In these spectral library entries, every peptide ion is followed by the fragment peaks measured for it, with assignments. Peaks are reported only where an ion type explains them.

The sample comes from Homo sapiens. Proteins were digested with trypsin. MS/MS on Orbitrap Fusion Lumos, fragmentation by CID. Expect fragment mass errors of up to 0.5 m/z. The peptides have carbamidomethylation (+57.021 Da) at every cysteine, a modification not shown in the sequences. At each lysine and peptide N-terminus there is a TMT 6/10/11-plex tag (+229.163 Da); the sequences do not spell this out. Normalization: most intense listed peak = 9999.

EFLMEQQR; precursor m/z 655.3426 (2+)
moz=331.26, h=1207, ann=a1+; moz=359.22, h=3334, ann=b1+; moz=413.27, h=881, ann=y3-H2O+; moz=431.26, h=5088, ann=y3+; moz=432.16, h=603, ann=y3+ iso1; moz=478.31, h=578, ann=a2+; moz=506.32, h=2922, ann=b2+; moz=560.30, h=1084, ann=y4+;
moz=591.47, h=723, ann=a3+; moz=619.47, h=5892, ann=b3+; moz=646.51, h=4107, ann=p-H2O++; moz=691.34, h=2474, ann=y5+; moz=750.47, h=6277, ann=b4+; moz=804.48, h=2314, ann=y6+; moz=851.49, h=1190, ann=a5+; moz=879.54, h=9999, ann=b5+;
moz=951.51, h=5828, ann=y7+; moz=1007.59, h=3834, ann=b6+; moz=1135.62, h=2541, ann=b7+
Reliability: 0.99

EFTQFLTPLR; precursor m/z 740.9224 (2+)
moz=331.27, h=4008, ann=a1+; moz=359.21, h=9999, ann=b1+; moz=360.20, h=2769, ann=b1+ iso1; moz=368.29, h=8109, ann=y3-NH3+; moz=385.31, h=3854, ann=y3+; moz=486.34, h=3881, ann=y4+; moz=506.31, h=6278, ann=b2+; moz=599.41, h=3797, ann=y5+;
moz=607.40, h=5064, ann=b3+; moz=707.47, h=4035, ann=a4+; moz=717.39, h=3282, ann=b4-H2O+; moz=874.59, h=2836, ann=y7+; moz=882.51, h=6863, ann=b5+; moz=975.61, h=4501, ann=y8+; moz=995.59, h=7069, ann=b6+; moz=1079.60, h=6213, ann=b7-NH3+;
moz=1096.64, h=8704, ann=b7+; moz=1122.73, h=4466, ann=y9+; moz=1306.83, h=3025, ann=b9+
Reliability: 0.99

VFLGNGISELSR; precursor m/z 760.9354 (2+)
moz=301.29, h=1680, ann=a1+; moz=329.27, h=3039, ann=b1+; moz=358.28, h=335, ann=y3-NH3+; moz=375.31, h=1455, ann=y3+; moz=448.35, h=545, ann=a2+; moz=476.33, h=3769, ann=b2+; moz=561.40, h=688, ann=a3+; moz=574.28, h=295, ann=y5-NH3+;
moz=589.41, h=3369, ann=b3+; moz=591.32, h=946, ann=y5+; moz=646.52, h=1044, ann=b4+; moz=752.22, h=4287, ann=p-H2O++; moz=817.52, h=1883, ann=b6+; moz=858.45, h=473, ann=y8-NH3+; moz=875.58, h=1083, ann=y8+; moz=902.62, h=593, ann=a7+;
moz=930.59, h=2585, ann=b7+; moz=932.55, h=5497, ann=y9+; moz=933.49, h=316, ann=y9+ iso1; moz=1017.69, h=1034, ann=b8+; moz=1045.61, h=3376, ann=y10+; moz=1128.71, h=650, ann=b9-H2O+; moz=1146.73, h=2934, ann=b9+; moz=1174.73, h=447, ann=y11-H2O+;
moz=1175.67, h=583, ann=y11-NH3+; moz=1176.58, h=393, ann=y11-NH3+ iso1; moz=1192.71, h=9999, ann=y11+; moz=1193.77, h=535, ann=y11+ iso1; moz=1259.74, h=1047, ann=b10+; moz=1346.84, h=1400, ann=b11+
Reliability: 0.99

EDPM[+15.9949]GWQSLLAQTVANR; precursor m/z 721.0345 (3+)
moz=289.23, h=1557, ann=y2+; moz=360.22, h=3067, ann=y3+; moz=459.30, h=2332, ann=y4+; moz=460.23, h=882, ann=y4+ iso1; moz=474.23, h=782, ann=b2+; moz=481.49, h=3364, ann=b6++; moz=560.41, h=3600, ann=y5+; moz=561.44, h=702, ann=y5+ iso1;
moz=579.76, h=1716, ann=b8-H2O++; moz=588.75, h=1278, ann=b8++; moz=636.61, h=9999, ann=b9-H2O++; moz=645.59, h=4437, ann=b9++; moz=670.41, h=818, ann=y6-H2O+; moz=671.45, h=1271, ann=y6-NH3+; moz=688.35, h=3367, ann=y6+; moz=694.16, h=1820, ann=y12++;
moz=701.80, h=2982, ann=b10++; moz=737.80, h=2948, ann=b11++; moz=742.44, h=1085, ann=y7-NH3+; moz=759.47, h=3499, ann=y7+; moz=775.42, h=966, ann=b5+; moz=851.86, h=1137, ann=b13++; moz=855.50, h=911, ann=y8-NH3+; moz=872.57, h=3017, ann=y8+;
moz=873.61, h=1966, ann=y8+ iso1; moz=961.46, h=1262, ann=b6+; moz=1159.58, h=727, ann=b8-NH3+
Reliability: 0.99

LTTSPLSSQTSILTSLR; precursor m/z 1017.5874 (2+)
moz=343.34, h=3366, ann=b1+; moz=444.31, h=3104, ann=b2+; moz=545.45, h=3810, ann=b3+; moz=546.42, h=1736, ann=b3+ iso1; moz=589.47, h=2424, ann=y5+; moz=604.45, h=1668, ann=a4+; moz=614.50, h=3087, ann=b4-H2O+; moz=632.43, h=6455, ann=b4+;
moz=633.53, h=3556, ann=b4+ iso1; moz=789.58, h=1423, ann=y7+; moz=814.66, h=1499, ann=a6+; moz=842.62, h=3898, ann=b6+; moz=843.53, h=1585, ann=b6+ iso1; moz=890.61, h=1245, ann=y8+; moz=929.64, h=2249, ann=b7+; moz=1105.63, h=1993, ann=y10+;
moz=1144.82, h=1677, ann=b9+; moz=1145.72, h=1404, ann=b9+ iso1; moz=1192.67, h=2791, ann=y11+; moz=1315.76, h=1208, ann=b11-NH3+; moz=1385.89, h=1200, ann=y13-NH3+; moz=1402.87, h=9999, ann=y13+; moz=1428.85, h=1449, ann=b12-NH3+; moz=1445.91, h=1287, ann=b12+;
moz=1489.90, h=3559, ann=y14+; moz=1590.89, h=2236, ann=y15+; moz=1691.96, h=2433, ann=y16+; moz=1843.10, h=1754, ann=b16-NH3+
Reliability: 0.99